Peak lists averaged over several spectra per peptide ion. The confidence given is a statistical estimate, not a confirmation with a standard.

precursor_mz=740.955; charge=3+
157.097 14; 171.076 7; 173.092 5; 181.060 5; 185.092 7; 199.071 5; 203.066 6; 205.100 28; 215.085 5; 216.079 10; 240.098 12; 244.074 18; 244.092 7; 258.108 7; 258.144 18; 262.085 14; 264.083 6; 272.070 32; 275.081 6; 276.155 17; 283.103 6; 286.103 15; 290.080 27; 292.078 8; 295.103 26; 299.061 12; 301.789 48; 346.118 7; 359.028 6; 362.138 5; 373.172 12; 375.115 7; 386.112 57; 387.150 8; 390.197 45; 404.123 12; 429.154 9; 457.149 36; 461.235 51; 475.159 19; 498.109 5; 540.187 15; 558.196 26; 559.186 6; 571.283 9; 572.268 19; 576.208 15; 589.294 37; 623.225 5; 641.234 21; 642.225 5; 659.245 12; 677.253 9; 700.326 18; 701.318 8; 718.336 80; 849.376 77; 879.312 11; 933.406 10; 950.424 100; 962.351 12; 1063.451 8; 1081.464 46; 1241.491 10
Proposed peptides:
1. EC(+57.02)NATTSDTC(+57.02)MTMEQANEK, probability 99%
Calculated mass: 2219.8439 Da; Bonds covered: 15 of 18
Peak labels: 950.424 y8 | 718.336 y6 | 849.376 y7 | 386.112 b3-H2O | 461.235 y4 | 1081.464 y9 | 390.197 y3 | 589.294 y5 | 457.149 b4-H2O | 272.070 b2-H2O | 290.080 b2 | 558.196 b5-H2O | 475.159 b4 | 572.268 y5-NH3 | 700.326 y6-H2O | 258.144 y2-H2O | 276.155 y2 | 576.208 b5 | 262.085 a2 | 373.172 y3-NH3 | 962.351 b9-H2O | 404.123 b3 | 659.245 b6-H2O | 240.098 EQ-H2O internal | 879.312 b8 | 1241.491 y10 | 677.253 b6 | 571.283 y5-H2O | 701.318 y6-H2O M+1 | 292.078 C(+57.02)M internal | 1063.451 y9-H2O | 346.118 C(+57.02)NA internal | 244.092 NE internal | 258.108 EQ internal | 203.066 SD internal | 559.186 b5-NH3 | 264.083 C(+57.02)M-CO internal | 275.081 C(+57.02)N internal | 362.138 TME internal | 173.092 AT internal

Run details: Organism(s): Escherichia coli. Fragmentation was carried out by HCD.